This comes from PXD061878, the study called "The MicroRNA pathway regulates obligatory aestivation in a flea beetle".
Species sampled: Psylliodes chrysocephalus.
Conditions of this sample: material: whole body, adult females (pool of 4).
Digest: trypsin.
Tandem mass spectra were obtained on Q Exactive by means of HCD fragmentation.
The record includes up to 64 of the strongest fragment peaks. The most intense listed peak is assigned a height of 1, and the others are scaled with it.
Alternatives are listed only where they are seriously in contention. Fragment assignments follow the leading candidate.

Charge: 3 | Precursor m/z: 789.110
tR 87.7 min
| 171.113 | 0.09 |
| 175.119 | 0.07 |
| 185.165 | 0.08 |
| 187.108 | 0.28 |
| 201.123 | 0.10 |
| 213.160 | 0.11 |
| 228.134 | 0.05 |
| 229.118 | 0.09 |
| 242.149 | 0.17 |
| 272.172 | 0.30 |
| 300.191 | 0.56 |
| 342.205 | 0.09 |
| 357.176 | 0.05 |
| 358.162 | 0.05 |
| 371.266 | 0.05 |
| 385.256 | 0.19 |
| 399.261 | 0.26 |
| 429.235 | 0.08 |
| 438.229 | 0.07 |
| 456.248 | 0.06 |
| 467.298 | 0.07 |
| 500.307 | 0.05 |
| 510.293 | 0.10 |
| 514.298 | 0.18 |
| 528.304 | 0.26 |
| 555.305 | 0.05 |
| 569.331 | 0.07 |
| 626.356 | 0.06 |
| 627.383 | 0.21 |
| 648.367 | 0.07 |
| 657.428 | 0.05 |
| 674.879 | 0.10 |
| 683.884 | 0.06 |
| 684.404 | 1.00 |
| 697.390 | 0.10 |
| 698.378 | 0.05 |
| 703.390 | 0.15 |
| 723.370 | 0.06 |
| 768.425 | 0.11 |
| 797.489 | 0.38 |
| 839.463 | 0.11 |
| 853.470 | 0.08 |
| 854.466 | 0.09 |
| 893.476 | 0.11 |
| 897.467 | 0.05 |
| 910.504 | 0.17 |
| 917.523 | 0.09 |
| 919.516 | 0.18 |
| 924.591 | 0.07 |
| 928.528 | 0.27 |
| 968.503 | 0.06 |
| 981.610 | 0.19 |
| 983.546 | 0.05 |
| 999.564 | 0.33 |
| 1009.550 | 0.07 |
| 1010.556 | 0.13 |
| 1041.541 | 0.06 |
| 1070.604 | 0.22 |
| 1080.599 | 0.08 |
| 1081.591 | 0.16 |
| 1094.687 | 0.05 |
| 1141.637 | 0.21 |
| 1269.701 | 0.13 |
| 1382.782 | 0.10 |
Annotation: y1 = 175.119; y2 = 272.172; y3 = 385.256; y4 = 514.298; y5 = 627.383; y6 = 684.404; y7 = 797.489; y8 = 928.528; y9 = 999.564; y10 = 1070.604; y11 = 1141.637; y12 = 1269.701; y13 = 1382.782; y18++ = 919.516; b2 = 187.108; b3 = 300.191; b4 = 399.261; b5 = 528.304; b10 = 983.546; y21-NH3++ = 1081.591; b5-H2O = 510.293; a4 = 371.266; a5 = 500.307; internal-IG = 171.113; internal-VL-CO = 185.165; internal-TV = 201.123; internal-VL = 213.160; internal-VE = 229.118; internal-LQ = 242.149; internal-LVE = 342.205; internal-PGTT = 357.176; internal-PGTTV = 456.248; internal-PGTTVL = 569.331
Peptide: SVLVEPGTTVLQAAAMIGIEIPR
Certainty: very high, 99%
Modified residues: none
Elemental formula: C105H181N27O32S
Theoretical neutral mass: 2364.3087 Da
Matched intensity: 71%
Bond coverage: 17 of 22
From protein: NADH-ubiquinone oxidoreductase 75 kDa subunit, mitochondrial (PSYICH_LOCUS8781, A0A9P0D0V9)
Position in protein: 45-67
Observed mass: 2364.308 Da
Stretches of unproven order: S1-V2, P6-V10